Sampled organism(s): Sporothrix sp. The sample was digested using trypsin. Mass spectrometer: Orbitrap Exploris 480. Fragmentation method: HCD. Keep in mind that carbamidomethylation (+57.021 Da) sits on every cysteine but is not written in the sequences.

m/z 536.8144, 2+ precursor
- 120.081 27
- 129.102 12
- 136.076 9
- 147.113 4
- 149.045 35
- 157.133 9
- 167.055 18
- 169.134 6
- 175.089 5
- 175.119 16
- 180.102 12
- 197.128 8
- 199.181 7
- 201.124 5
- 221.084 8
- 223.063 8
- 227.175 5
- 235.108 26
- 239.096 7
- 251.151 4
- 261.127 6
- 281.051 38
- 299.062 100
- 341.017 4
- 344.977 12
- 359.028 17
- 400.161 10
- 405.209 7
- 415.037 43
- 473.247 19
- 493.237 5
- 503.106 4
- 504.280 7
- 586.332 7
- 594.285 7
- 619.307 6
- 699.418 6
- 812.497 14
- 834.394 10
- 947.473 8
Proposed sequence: LM(ox)LLSGIGPR, 90%
Mods: oxidation on M2
Bond coverage: 4 of 9
Labelled peaks:
y1	175.119
b2-64	197.128
b2	261.127
y6	586.332
y7	699.418
y8	812.497